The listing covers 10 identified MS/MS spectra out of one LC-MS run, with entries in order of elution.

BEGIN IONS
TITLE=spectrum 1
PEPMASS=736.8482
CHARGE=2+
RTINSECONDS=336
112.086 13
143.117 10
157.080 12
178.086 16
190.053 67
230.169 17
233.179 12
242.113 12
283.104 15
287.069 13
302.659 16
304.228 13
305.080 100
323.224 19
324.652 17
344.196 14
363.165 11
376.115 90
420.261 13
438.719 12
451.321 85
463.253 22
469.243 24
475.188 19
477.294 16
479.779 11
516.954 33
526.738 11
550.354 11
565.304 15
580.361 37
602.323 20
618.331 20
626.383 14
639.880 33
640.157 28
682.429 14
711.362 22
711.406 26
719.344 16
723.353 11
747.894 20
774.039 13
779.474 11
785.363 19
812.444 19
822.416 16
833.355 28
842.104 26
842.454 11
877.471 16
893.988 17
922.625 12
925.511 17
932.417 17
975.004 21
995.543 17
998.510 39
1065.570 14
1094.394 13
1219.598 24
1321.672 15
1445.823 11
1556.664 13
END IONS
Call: [+42.0106]-M[+15.9949]DAVDATMEK[+304.2071] - 0.99
Molecular formula: C54[13C]7H102N12[15N]2O23S2
Theoretical neutral mass: 1471.6859 Da
Error: -2.8 ppm
Cleavages seen: 8 of 9
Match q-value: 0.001
Labelled peaks:
mz,ion
305.080,b2
376.115,b3
451.321,y1
190.053,b1
998.510,y6
580.361,y2
711.406,y3
475.188,b4
812.444,y4
287.069,b2-H2O

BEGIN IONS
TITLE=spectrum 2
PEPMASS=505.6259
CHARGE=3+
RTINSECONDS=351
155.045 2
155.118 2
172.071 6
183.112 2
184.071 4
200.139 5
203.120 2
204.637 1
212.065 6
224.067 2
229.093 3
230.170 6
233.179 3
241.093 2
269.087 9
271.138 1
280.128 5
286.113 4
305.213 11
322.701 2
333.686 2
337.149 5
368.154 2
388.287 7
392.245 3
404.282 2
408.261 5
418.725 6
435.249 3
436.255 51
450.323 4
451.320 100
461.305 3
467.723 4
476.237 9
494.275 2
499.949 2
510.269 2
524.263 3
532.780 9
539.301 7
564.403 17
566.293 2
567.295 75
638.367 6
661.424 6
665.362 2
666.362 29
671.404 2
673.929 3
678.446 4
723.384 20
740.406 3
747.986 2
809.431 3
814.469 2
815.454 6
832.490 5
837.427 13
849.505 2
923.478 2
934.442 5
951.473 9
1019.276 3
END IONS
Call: [+304.2071]-MMVGNNLK[+304.2071] - 0.99
Molecular formula: C53[13C]14H117N13[15N]4O17S2
Theoretical neutral mass: 1513.8606 Da
Error: -3.1 ppm
Cleavages seen: 7 of 7
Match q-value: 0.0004
Labelled peaks:
mz,ion
451.320,y1
567.295,b2
436.255,b1
666.362,b3
723.384,b4
564.403,y2
837.427,b5
305.213,tag ion
951.473,b6
539.301,a2
638.367,a3
661.424,y3-NH3
172.071,int GN
408.261,a1
934.442,b6-NH3
832.490,y5-NH3
678.446,y3
286.113,int GNN
809.431,a5
229.093,int NN
923.478,a6
849.505,y5
499.949,parent-NH3 3+
271.138,int VGN

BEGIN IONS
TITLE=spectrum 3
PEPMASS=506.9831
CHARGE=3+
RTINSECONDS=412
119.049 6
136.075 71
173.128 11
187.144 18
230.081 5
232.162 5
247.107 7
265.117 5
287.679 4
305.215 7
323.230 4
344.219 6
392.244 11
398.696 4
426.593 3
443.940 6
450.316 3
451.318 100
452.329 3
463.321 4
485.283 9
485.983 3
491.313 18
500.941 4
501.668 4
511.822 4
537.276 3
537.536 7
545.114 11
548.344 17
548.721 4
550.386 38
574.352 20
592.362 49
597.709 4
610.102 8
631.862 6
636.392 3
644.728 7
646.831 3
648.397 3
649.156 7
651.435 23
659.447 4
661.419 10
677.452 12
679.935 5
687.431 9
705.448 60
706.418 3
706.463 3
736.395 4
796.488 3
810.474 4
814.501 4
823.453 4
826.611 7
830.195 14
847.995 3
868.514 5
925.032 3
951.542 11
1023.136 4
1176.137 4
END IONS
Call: [+304.2071]-SVTLYTVK[+304.2071] - 0.99
Molecular formula: C58[13C]14H121N11[15N]4O19
Theoretical neutral mass: 1517.9314 Da
Error: -2.6 ppm
Cleavages seen: 7 of 7
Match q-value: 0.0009
Labelled peaks:
mz,ion
451.318,y1
136.075,imm. Y
705.448,b4
592.362,b3
550.386,y2
651.435,y3
574.352,b3-H2O
491.313,b2
677.452,a4
392.244,b1
951.542,b6-H2O
687.431,b4-H2O
247.107,int YT-H2O
305.215,tag ion
265.117,int YT
868.514,b5
814.501,y4
463.321,a2
796.488,y4-H2O

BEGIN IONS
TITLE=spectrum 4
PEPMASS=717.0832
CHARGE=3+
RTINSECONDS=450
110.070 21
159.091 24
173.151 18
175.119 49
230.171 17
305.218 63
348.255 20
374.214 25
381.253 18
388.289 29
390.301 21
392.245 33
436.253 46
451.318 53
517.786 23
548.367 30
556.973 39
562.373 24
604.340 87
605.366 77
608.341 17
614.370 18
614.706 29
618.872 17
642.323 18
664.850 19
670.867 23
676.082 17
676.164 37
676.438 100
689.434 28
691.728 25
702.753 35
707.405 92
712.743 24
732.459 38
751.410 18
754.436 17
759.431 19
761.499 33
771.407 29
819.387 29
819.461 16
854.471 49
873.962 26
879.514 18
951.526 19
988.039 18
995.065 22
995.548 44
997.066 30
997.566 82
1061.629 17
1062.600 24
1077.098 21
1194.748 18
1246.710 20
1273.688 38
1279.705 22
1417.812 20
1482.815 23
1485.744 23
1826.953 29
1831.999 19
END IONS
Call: [+304.2071]-SIINGNWAIDRPGK[+304.2071] - 0.90
Molecular formula: C84[13C]14H159N23[15N]4O26
Theoretical neutral mass: 2148.2301 Da
Error: -1.1 ppm
Cleavages seen: 5 of 13
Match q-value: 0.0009
Labelled peaks:
mz,ion
305.218,tag ion
451.318,y1
732.459,b4
761.499,y4
392.245,b1
159.091,imm. W
1417.812,y10
1246.710,y8
381.253,y4 2+
879.514,y13 2+

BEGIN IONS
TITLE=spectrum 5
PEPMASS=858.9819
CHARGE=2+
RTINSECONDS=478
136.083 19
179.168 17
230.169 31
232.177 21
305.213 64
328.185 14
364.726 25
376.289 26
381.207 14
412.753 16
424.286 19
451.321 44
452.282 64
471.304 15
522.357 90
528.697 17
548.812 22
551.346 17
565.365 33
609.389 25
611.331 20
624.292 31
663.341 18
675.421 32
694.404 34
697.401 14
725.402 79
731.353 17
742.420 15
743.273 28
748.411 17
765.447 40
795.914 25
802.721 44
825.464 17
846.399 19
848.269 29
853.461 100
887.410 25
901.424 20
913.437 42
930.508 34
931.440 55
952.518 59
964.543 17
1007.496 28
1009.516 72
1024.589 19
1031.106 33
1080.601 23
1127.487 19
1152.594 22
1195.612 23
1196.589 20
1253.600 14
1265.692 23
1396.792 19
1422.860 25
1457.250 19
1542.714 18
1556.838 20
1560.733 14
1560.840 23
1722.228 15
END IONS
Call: [+304.2071]-FLAMGQGQEK[+304.2071] - 0.90
Molecular formula: C64[13C]14H127N15[15N]4O21S
Theoretical neutral mass: 1715.9526 Da
Error: -1.9 ppm
Cleavages seen: 4 of 9
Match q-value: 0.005
Labelled peaks:
mz,ion
452.282,b1
305.213,tag ion
952.518,b6
451.321,y1
765.447,y4
565.365,b2
1265.692,y9
1152.594,y8
424.286,a1
748.411,y4-NH3

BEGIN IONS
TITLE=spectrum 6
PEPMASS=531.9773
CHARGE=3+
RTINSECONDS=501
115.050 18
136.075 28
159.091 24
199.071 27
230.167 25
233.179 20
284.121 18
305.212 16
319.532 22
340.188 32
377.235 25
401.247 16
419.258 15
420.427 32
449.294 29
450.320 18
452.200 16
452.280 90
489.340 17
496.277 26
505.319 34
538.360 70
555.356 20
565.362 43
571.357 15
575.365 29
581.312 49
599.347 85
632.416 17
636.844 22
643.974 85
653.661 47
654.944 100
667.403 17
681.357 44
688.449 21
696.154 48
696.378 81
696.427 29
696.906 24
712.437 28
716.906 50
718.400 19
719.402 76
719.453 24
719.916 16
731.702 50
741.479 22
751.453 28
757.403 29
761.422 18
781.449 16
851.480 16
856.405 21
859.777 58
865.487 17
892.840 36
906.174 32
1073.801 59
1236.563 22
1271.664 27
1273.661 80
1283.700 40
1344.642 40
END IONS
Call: [+304.2071]-FFLSQESK[+304.2071] - 0.90
Molecular formula: C62[13C]14H118N12[15N]4O20
Theoretical neutral mass: 1592.9059 Da
Error: +2.6 ppm
Cleavages seen: 5 of 7
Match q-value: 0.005
Labelled peaks:
mz,ion
452.280,b1
599.347,b2
538.360,y2
712.437,b3
667.403,y3
781.449,b4-H2O
571.357,a2

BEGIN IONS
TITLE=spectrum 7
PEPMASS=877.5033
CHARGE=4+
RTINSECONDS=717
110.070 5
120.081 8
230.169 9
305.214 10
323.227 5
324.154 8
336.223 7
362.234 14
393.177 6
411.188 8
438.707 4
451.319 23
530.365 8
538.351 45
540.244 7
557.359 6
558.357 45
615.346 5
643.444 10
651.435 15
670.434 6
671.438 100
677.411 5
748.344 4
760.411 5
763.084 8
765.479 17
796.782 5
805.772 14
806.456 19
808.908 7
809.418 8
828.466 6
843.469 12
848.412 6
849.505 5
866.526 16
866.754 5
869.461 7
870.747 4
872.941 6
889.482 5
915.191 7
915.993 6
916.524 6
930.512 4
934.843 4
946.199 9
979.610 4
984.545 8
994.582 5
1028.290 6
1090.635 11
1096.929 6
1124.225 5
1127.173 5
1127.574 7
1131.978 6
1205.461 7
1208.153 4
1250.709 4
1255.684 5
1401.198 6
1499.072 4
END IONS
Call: [+304.2071]-GPVLPPESFVVLHRPNQDQILTNLSK[+304.2071] - 0.99
Molecular formula: C147[13C]14H262N38[15N]4O44
Theoretical neutral mass: 3505.9906 Da
Error: -1.9 ppm
Cleavages seen: 14 of 25
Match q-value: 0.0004
Labelled peaks:
mz,ion
671.438,b4
558.357,b3
538.351,y2
451.319,y1
765.479,y4
866.526,y5
651.435,y3
805.772,b19 3+
362.234,b1
843.469,b20 3+
1090.635,y16 2+
643.444,a4
305.214,tag ion
946.199,y22 3+
530.365,a3
120.081,imm. F
324.154,int PPE
411.188,int PPES
984.545,y14 2+
763.084,b18 3+
994.582,b7
849.505,y5-NH3
1255.684,b20-H2O 2+
110.070,imm. H
1208.153,b19 2+
979.610,y6

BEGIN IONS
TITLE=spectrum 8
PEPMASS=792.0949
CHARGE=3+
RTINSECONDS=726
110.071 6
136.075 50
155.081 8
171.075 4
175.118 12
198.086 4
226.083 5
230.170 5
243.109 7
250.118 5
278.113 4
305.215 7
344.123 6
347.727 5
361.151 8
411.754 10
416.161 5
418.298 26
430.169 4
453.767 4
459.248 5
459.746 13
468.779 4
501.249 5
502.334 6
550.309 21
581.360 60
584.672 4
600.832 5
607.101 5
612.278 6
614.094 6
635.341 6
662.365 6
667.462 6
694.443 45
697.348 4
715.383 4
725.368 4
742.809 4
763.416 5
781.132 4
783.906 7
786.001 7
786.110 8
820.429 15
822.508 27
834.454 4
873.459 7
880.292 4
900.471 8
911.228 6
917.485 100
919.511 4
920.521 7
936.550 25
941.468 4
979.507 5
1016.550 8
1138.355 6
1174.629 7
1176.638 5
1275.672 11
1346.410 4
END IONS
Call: [+304.2071]-LYIQNYTSAVPGTC[+57.0215]LTIR - 0.99
Molecular formula: C100[13C]7H173N25[15N]2O31S
Theoretical neutral mass: 2373.2687 Da
Error: -2.5 ppm
Cleavages seen: 14 of 17
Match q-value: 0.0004
Labelled peaks:
mz,ion
917.485,y8
581.360,b2
136.075,imm. Y
694.443,b3
822.508,b4
418.298,b1
936.550,b5
820.429,y7
175.118,y1
1275.672,y12
900.471,y8-NH3
1016.550,y9
155.081,int PG
1174.629,y11
305.215,tag ion
243.109,int QN
662.365,y5
502.334,y4
250.118,int NY-CO
763.416,y6
416.161,int PGTC[+57.0215]
459.248,y8 2+
278.113,int NY
919.511,b5-NH3

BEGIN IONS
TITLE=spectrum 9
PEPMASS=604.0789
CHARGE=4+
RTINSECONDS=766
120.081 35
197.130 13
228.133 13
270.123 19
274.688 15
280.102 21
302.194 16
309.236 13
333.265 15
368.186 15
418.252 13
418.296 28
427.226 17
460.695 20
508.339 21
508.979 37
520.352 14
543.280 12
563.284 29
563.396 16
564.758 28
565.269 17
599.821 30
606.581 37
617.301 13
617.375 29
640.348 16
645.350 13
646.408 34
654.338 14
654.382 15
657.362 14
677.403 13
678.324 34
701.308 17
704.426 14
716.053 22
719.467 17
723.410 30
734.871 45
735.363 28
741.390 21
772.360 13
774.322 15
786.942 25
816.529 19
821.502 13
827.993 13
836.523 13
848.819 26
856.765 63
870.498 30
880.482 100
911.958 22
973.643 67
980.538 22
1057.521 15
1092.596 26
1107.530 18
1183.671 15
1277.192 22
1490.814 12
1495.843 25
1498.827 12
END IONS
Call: [+304.2071]-LVEWIIVQC[+57.0215]GPDVGRPDR - 0.90
Molecular formula: C101[13C]7H174N28[15N]2O30S
Theoretical neutral mass: 2412.2908 Da
Error: -1.8 ppm
Cleavages seen: 5 of 17
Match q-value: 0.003
Labelled peaks:
mz,ion
734.871,y13 2+
678.324,y12 2+
646.408,b3
599.821,parent-NH3 4+
564.758,y10 2+
418.296,b1

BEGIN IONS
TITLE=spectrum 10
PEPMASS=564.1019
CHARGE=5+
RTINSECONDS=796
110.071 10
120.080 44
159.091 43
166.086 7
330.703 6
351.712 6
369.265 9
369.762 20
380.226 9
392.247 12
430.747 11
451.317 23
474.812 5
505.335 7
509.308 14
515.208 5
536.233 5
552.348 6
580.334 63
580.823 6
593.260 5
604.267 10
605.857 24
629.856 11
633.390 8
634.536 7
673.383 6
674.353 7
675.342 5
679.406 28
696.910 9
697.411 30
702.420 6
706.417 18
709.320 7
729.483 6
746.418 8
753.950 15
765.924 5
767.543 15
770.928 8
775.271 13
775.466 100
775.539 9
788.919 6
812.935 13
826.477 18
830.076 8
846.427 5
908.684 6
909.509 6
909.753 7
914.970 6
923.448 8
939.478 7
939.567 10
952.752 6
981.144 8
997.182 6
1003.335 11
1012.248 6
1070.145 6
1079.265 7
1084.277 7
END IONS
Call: [+304.2071]-FGAVFLWDSGSSVGEITGHNK[+304.2071] - 0.99
Molecular formula: C116[13C]14H196N28[15N]4O37
Theoretical neutral mass: 2815.4790 Da
Error: -2.1 ppm
Cleavages seen: 13 of 20
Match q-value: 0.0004
Labelled peaks:
mz,ion
580.334,b3
120.080,imm. F
159.091,imm. W
679.406,b4
451.317,y1
826.477,b5
509.308,b2
430.747,y5 2+
629.856,y9 2+
939.567,b6
110.071,imm. H
380.226,y4 2+
939.478,y15 2+
351.712,y3 2+
788.919,y13 2+
552.348,a3
673.383,y10 2+
702.420,y3
846.427,y14 2+

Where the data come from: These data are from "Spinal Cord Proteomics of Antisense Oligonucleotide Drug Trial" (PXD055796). Sample source (organism): Homo sapiens. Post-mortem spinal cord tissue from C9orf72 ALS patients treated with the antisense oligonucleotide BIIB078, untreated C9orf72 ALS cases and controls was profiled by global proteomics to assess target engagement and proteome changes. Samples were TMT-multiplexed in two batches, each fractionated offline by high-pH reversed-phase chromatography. Recorded for this sample: run type: fraction series; material: spinal cord tissue; extract: high-pH reversed-phase peptide fraction; fraction: 23. The peptides come from proteins digested with trypsin. Fragmentation was carried out by HCD, with Orbitrap Astral as the instrument.